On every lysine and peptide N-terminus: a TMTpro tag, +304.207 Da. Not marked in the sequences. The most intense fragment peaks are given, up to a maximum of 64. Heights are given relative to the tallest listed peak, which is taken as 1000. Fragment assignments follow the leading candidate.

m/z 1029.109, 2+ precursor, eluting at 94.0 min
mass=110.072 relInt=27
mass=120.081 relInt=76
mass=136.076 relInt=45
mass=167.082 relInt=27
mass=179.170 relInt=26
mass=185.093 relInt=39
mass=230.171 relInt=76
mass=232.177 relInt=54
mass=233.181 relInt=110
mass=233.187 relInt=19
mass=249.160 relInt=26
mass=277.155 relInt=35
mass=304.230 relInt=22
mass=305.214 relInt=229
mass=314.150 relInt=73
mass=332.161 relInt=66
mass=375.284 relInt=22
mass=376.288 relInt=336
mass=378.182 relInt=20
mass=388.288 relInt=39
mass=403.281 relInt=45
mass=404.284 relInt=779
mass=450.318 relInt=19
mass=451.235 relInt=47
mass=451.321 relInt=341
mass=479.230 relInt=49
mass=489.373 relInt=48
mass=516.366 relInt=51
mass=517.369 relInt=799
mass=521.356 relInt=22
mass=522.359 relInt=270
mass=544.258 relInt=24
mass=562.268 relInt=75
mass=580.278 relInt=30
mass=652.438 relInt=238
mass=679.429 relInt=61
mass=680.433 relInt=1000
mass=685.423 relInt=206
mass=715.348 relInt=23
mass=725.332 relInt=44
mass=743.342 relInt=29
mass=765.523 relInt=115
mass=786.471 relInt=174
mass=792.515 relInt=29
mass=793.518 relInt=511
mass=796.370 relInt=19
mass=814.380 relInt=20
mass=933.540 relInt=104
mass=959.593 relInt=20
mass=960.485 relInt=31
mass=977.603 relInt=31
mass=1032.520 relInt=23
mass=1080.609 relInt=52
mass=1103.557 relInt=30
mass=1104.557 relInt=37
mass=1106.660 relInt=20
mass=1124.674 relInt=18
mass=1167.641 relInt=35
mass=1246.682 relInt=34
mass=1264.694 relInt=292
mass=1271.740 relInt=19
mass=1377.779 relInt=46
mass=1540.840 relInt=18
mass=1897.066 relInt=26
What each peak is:
* 120.081 = immonium F
* 136.076 = immonium Y
* 167.082 = internal PS-H2O
* 185.093 = internal PS
* 249.160 = internal LY-CO
* 277.155 = internal LY
* 305.214 = intact tag
* 314.150 = internal PSF-H2O
* 332.161 = internal PSF
* 376.288 = a(1)
* 404.284 = b(1)
* 451.321 = y(1)
* 479.230 = internal PSFF
* 489.373 = a(2)
* 517.369 = b(2)
* 522.359 = y(2)
* 580.278 = internal PSFFT
* 652.438 = a(3)
* 680.433 = b(3)
* 685.423 = y(3)
* 743.342 = internal PSFFTY
* 765.523 = a(4)
* 786.471 = y(4)
* 793.518 = b(4)
* 933.540 = y(5)
* 959.593 = b(6)-H2O
* 977.603 = b(6)
* 1080.609 = y(6)
* 1106.660 = b(7)-H2O
* 1124.674 = b(7)
* 1167.641 = y(7)
* 1246.682 = y(8)-H2O
* 1264.694 = y(8)
* 1271.740 = b(8)
* 1377.779 = y(9)
* 1540.840 = y(10)
Peptide call: VLYLPSFFTYAK (99%)
Elemental formula: C90[13C]14H155N15[15N]4O23
Bond coverage: 11 of 11
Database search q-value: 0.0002
Protein: Mitochondrial carrier homolog 1 (Mtch1, Q791T5)
Organism: Mus musculus

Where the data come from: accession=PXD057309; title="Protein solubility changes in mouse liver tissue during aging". Organism: Mus musculus. Liver fractions run on short gels, in-gel trypsin digestion, TMT 18-plex labelling, pooled, basic pH reverse-phase offline fractionation, nano C18 acidic LC-MS/MS (90 min) in data-dependent HCD mode. The sample: run type: fraction series; material: liver; fraction: 40. Digestion: trypsin. Acquisition: HCD on Orbitrap Exploris 480.